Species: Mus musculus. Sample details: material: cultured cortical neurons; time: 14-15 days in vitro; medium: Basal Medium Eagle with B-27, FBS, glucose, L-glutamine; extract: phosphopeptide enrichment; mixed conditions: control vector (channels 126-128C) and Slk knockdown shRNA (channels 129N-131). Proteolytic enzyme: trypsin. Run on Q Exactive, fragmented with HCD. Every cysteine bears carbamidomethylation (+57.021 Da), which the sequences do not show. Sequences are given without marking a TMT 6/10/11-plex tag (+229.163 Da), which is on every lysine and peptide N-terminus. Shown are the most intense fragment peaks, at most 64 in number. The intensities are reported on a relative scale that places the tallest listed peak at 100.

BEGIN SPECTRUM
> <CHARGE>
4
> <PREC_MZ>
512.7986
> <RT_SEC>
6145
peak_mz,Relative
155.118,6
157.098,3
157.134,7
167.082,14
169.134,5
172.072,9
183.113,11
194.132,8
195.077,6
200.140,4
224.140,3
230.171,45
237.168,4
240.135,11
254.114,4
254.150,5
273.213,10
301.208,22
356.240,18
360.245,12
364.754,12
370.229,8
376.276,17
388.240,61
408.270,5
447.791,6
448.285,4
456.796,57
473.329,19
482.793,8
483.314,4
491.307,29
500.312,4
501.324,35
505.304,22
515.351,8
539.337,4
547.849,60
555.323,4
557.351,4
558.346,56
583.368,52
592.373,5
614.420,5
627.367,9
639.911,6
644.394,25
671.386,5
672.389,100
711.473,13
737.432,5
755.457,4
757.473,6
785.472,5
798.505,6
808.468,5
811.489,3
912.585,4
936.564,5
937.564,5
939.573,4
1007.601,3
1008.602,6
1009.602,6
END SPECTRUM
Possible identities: {"ASIGNIALS[+79.9663]PSPVRK": "99%"}
Mods: phosphorylation on S9 | Precursor error: +2.7 ppm | Bond coverage: 10 of 14 | Organism: Mus musculus | Order not fixed by the main ion series: A7-S9, P12-R14
Assignments:
| m/z | ion |
|---|---|
| 172.07 | internal-GN |
| 230.17 | tag ion |
| 273.21 | a1+ |
| 301.21 | b1+ |
| 356.24 | y4-NH3++ |
| 360.25 | a2+ |
| 364.75 | y4++ |
| 370.23 | b2-H2O+ |
| 376.28 | y1+ |
| 388.24 | b2+ |
| 408.27 | y5++ |
| 447.79 | y6-H2O++ |
| 448.29 | y6-NH3++ |
| 456.80 | y6++ |
| 473.33 | a3+ |
| 483.31 | b3-H2O+ |
| 491.31 | y7-H3PO4++ |
| 501.32 | b3+ |
| 515.35 | y2-NH3+ |
| 547.85 | y8-H3PO4++ |
| 558.35 | b4+ |
| 583.37 | y9-H3PO4++ |
| 614.42 | y3-NH3+ |
| 639.91 | y10-H3PO4++ |
| 644.39 | a5+ |
| 672.39 | b5+ |
| 711.47 | y4-NH3+ |
| 785.47 | b6+ |
| 798.51 | y5-NH3+ |
| 912.59 | y6+ |